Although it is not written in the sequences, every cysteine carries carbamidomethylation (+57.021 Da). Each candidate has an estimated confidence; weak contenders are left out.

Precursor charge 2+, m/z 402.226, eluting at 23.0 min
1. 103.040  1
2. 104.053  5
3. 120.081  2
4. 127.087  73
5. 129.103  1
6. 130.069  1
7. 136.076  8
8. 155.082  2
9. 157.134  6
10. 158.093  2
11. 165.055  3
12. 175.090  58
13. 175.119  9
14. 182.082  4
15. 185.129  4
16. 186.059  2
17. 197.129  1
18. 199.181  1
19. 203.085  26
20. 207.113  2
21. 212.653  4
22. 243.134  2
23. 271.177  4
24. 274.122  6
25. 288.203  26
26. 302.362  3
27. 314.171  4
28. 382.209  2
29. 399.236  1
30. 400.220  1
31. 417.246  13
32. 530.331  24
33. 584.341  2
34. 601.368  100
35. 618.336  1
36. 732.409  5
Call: AMALEIR (99%)
Modified residues: none; Chemical formula: C34H62N10O10S; Monoisotopic mass: 802.4371 Da; Bond coverage: 6 of 6; Precursor neutral mass: 802.437 Da
Peak annotations:
mz,ion
601.368,y5
175.090,a2
288.203,y2
203.085,b2
530.331,y4
417.246,y3
175.119,y1
274.122,b3
157.134,int AL-CO
732.409,y6
104.053,immonium M
314.171,int ALE
271.177,y2-NH3
185.129,int AL
158.093,y1-NH3
584.341,y5-NH3
243.134,int LE
399.236,y3-H2O
400.220,y3-NH3

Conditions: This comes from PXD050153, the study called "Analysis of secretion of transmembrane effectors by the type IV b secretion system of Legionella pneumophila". Sample organism: Legionella pneumophila. The sample was digested using trypsin. MS instrument: Q Exactive | fragmentation: HCD.